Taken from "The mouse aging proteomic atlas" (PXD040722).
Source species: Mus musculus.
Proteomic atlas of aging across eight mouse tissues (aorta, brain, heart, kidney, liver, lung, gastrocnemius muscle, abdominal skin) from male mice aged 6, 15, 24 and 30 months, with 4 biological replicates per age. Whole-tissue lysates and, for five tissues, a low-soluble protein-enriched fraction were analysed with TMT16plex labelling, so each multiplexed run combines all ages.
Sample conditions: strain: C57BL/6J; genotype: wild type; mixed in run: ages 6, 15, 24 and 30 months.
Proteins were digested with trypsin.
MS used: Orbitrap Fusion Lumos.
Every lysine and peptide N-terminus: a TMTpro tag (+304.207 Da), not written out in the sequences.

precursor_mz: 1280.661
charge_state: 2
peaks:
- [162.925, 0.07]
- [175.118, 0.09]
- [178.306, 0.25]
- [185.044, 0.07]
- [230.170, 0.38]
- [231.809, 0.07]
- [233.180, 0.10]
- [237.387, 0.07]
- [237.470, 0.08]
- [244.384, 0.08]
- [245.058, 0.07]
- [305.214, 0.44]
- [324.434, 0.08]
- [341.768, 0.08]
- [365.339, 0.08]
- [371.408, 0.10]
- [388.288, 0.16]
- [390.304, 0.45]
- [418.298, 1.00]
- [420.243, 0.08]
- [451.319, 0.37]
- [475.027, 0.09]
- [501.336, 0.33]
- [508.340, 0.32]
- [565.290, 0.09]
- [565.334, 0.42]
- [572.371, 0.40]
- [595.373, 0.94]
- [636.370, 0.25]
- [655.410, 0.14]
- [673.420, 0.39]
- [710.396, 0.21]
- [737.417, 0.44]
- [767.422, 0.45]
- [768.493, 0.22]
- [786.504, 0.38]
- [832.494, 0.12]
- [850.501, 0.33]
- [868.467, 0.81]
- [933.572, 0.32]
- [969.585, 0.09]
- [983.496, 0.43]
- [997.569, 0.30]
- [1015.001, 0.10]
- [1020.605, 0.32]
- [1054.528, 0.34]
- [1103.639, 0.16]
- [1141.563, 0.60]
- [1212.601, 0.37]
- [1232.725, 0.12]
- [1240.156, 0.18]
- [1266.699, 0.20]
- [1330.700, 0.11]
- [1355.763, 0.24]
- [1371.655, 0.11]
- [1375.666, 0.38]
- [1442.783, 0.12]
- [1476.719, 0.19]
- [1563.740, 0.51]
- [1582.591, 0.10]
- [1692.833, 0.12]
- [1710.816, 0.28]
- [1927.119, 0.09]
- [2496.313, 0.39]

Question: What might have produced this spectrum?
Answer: LM[+15.9949]ATLFSTYASADTGDSGK (prob. 0.99)

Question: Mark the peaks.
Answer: tag ion 305.214, a1 390.304, b1 418.298, y1 451.319, b2-CH4SO 501.336, y2 508.340, b2 565.334, b3-CH4SO 572.371, y3 595.373, b3 636.370, b4-CH4SO 673.420, y4 710.396, b4 737.417, y5 767.422, b5-CH4SO 786.504, b5-H2O 832.494, b5 850.501, y6 868.467, b6-CH4SO 933.572, y7 983.496, b6 997.569, b7-CH4SO 1020.605, y8 1054.528, y9 1141.563, y10 1212.601, b9-H2O 1330.700, y11 1375.666, b11-CH4SO 1442.783, y12 1476.719, y13 1563.740, b13 1692.833, y14 1710.816

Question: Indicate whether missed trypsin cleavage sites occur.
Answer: It has none.

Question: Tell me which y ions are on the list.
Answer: y1, y2, y3, y4, y5, y6, y7, y8, y9, y10, y11, y12, y13 and y14.

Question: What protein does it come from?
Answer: Myosin-6 (Myh6, Q02566), residues 617 to 635.